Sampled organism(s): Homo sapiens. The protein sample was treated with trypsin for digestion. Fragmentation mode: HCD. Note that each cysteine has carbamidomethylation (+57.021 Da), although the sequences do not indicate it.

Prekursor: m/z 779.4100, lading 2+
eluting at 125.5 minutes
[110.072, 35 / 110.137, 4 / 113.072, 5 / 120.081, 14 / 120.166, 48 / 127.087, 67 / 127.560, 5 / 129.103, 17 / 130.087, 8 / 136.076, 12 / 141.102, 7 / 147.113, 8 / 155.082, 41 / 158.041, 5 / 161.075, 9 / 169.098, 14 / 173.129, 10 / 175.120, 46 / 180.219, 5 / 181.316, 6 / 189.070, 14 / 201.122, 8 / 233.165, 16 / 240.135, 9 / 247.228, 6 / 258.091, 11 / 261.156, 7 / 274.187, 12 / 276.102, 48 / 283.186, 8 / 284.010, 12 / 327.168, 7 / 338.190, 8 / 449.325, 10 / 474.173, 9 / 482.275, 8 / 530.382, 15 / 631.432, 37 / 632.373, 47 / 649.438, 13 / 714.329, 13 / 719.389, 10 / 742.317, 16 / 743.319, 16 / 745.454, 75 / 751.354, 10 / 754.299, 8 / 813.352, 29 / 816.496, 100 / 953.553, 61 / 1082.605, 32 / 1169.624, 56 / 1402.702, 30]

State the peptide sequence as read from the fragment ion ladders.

Since the precursor at m/z 779.4100 has charge 2+, its neutral mass is 1556.805 Da.

The y ions, taken from the C-terminus, build up from water plus a proton (19.018):
y1 175.120: +156.102 = R
y2 274.187: +99.067 = V
y 632.373: +358.186 = an unassigned stretch
y 745.454: +113.081 = L/I
y 816.496: +71.042 = A
y 953.553: +137.057 = H
y 1082.605: +129.052 = E
y 1169.624: +87.019 = S
Gap from the last y ion to MH+: 388.19 = an unassigned stretch

b series (read from the N-terminus; start 1.007, a proton):
b2 189.070: +188.063 = a gap (could be G + M, or S + T, in either order)
b3 276.102: +87.032 = S
b 742.317: +466.215 = an unassigned stretch
b 813.352: +71.035 = A

Across the two ladders, b 276.102 to the complement of y 1169.624: 113.09 = L/I

Combined: {188.063}SLSEHAL{358.186}VR. These steps give only the mass of each gap. Any L could be I.

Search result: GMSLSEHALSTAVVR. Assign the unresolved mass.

The gap of 188.063 is GM, calculated 188.062.
The gap of 358.186 is STAV, calculated 358.185.
Whole peptide: calculated 1556.798 Da, measured 1556.805.

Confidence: 99%
Fragment annotation:
| m/z | ion |
|---|---|
| 110.072 | immonium H |
| 161.075 | a2 |
| 173.129 | internal SL-CO |
| 175.120 | y1 |
| 189.070 | b2 |
| 201.122 | internal SL |
| 258.091 | b3-H2O |
| 274.187 | y2 |
| 276.102 | b3 |
| 632.373 | y6 |
| 714.329 | a7 |
| 742.317 | b7 |
| 745.454 | y7 |
| 813.352 | b8 |
| 816.496 | y8 |
| 953.553 | y9 |
| 1082.605 | y10 |
| 1169.624 | y11 |